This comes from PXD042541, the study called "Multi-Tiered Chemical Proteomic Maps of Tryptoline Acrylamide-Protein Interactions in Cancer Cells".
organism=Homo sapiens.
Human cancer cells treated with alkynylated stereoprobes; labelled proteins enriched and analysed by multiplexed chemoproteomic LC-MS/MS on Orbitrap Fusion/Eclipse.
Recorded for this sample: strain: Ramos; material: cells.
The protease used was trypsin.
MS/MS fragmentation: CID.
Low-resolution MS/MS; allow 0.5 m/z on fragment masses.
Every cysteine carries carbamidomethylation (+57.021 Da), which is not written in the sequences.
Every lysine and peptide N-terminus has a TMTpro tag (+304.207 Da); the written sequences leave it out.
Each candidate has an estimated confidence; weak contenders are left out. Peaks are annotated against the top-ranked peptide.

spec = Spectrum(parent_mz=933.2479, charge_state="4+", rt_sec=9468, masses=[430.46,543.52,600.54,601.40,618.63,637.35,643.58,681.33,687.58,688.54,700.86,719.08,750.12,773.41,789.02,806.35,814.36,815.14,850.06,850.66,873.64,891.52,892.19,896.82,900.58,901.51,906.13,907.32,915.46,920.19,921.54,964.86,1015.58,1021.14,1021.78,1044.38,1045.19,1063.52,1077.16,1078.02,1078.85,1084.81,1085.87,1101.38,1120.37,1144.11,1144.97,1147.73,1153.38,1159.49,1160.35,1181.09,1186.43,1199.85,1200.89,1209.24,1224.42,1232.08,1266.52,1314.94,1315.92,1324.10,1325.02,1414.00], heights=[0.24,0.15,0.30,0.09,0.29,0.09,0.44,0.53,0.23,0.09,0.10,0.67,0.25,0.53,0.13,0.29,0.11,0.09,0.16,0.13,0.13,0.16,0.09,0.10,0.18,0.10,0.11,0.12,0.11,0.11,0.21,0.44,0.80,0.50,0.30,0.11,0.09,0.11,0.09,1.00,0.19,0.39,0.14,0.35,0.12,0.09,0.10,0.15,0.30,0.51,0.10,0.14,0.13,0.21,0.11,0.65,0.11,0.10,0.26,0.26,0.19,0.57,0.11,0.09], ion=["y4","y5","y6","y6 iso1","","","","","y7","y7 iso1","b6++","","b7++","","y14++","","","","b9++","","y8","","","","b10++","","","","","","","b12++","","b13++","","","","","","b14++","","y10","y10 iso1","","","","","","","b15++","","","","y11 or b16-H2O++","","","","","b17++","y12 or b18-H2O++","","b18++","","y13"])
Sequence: EEFKQEVEATAGLLYVDDPNWSGIGVVR, probability 99%
Modifications: only the fixed ones; Formula: C156[13C]14H263N37[15N]4O52; Calculated monoisotopic mass: 3728.9547 Da; Mass error: +2.1 ppm; From protein: Pyridoxal-dependent decarboxylase domain-containing protein 1 (PDXDC1, Q6P996); Species: Homo sapiens; Precursor neutral mass: 3728.962 Da; Order not shown by the fragments: E1-E6, E8-A9, A11-G12, V16-D17, P19-N20, G25-R28